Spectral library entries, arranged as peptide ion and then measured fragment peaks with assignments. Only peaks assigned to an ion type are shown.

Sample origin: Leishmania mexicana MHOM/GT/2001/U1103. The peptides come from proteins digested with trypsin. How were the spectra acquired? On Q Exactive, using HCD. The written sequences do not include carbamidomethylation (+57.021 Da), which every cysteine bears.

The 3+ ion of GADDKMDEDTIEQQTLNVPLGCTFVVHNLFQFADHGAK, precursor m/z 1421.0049
183.150/12% [int PL-CO],195.088/15% [int HG],211.144/12% [int PL],244.093/14% [b3],244.128/14% [int DK],
257.125/11% [int QQ],268.166/16% [int PLG],275.171/28% [y3],359.117/21% [b4],412.230/100% [y4],
428.196/18% [int PLGC],469.203/26% [b5-H2O],487.214/27% [b5],527.257/23% [y5],598.296/21% [y6],
618.255/40% [b6],676.313/18% [int PLGCTF],733.277/31% [b7],745.360/28% [y7],856.394/17% [y8-NH3],
862.324/24% [b8],873.417/19% [y8],977.354/25% [b9],1020.492/32% [y9],1060.383/14% [b10-H2O],
1078.400/20% [b10],1121.046/12% [y20-NH3 2+],1129.568/33% [y20 2+],1130.063/65% [y20 2+ iso1],1133.576/27% [y10],
1191.478/25% [b11],1229.604/13% [y11-H2O],1230.613/15% [y11-H2O iso1],1247.614/55% [y11],1320.535/20% [b12],
1366.672/16% [y12-H2O],1384.679/76% [y12],1448.584/16% [b13],1483.743/49% [y13],1582.819/14% [y14],
1583.803/13% [y28-NH3 2+],1729.871/13% [y15],2003.869/11% [b18],2258.124/43% [y20]
Probability correct: 0.99

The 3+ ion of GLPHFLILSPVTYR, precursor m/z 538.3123
280.165/6% [int LSP-H2O],298.176/10% [int LSP],318.179/19% [y5 2+],321.155/11% [y2-NH3],338.182/10% [y2],
382.187/26% [int PHF],405.227/8% [b4],422.203/12% [y3-NH3],439.230/61% [y3],495.272/24% [int LPHF],
524.297/15% [a5],552.292/26% [b5],608.354/15% [int PHFLI],618.324/9% [y5-NH3],635.350/100% [y5],
637.378/21% [a6],665.376/43% [b6],722.382/45% [y6],750.467/11% [a7],778.461/25% [b7],
835.468/17% [y7]
Probability correct: 0.99

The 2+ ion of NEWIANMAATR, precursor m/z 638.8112
186.087/5% [int AN],216.098/32% [a2],226.082/14% [b2-H2O],244.093/34% [b2],246.091/4% [int NM],
259.140/6% [y2-NH3],276.165/4% [y2],288.133/2% [int EW-CO],298.118/3% [int EW-H2O],299.172/5% [int IAN],
316.129/3% [int EW],317.128/10% [int ANM],330.177/5% [y3-NH3],347.205/6% [y3],388.165/6% [int ANMA],
401.213/2% [y4-NH3],412.160/2% [b3-H2O],413.144/6% [b3-NH3],418.241/10% [y4],430.171/35% [b3],
543.252/2% [b4],549.282/9% [y5],646.292/4% [y6-NH3],663.324/26% [y6],717.333/5% [y7-NH3],
734.361/100% [y7],830.421/3% [y8-NH3],847.444/65% [y8],1016.498/4% [y9-NH3],1033.524/40% [y9]
Probability correct: 0.99

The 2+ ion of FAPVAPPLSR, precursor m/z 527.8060
183.149/2% [int PL-CO],191.118/13% [a2],195.113/1% [int PP],197.128/37% [int PV],201.123/1% [int LS],
211.144/2% [int PL],219.113/6% [b2],245.124/2% [y2-NH3],262.151/2% [y2],266.151/1% [int APP],
268.165/20% [int APV],285.174/10% [y5 2+],298.176/1% [int PLS],308.197/3% [int PPL],316.162/2% [b3],
339.203/2% [int APVA],365.218/1% [int PVAP],375.235/2% [y3],379.234/2% [int APPL],387.239/1% [a4],
395.230/3% [int PPLS],415.236/2% [b4],418.751/2% [y8 2+],455.261/4% [y4-NH3],472.287/20% [y4],
551.329/4% [y5-H2O],552.314/14% [y5-NH3],569.340/90% [y5],622.367/4% [y6-H2O],623.354/6% [y6-NH3],
640.377/100% [y6],739.446/34% [y7],836.499/26% [y8]
Probability correct: 0.99

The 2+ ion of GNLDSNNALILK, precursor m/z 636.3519
242.186/12% [y2-H2O],260.197/100% [y2],268.131/18% [b3-NH3],285.157/15% [b3],299.171/19% [int NAL],
300.130/30% [int NNA],316.125/16% [int SNN],373.281/66% [y3],387.163/44% [int SNNA],413.214/17% [int NNAL],
431.153/15% [int DSNN],486.365/45% [y4],557.402/20% [y5],671.443/22% [y6],785.490/19% [y7],
872.520/60% [y8],969.542/12% [y9-H2O],970.526/12% [y9-NH3],987.545/66% [y9]
Probability correct: 0.99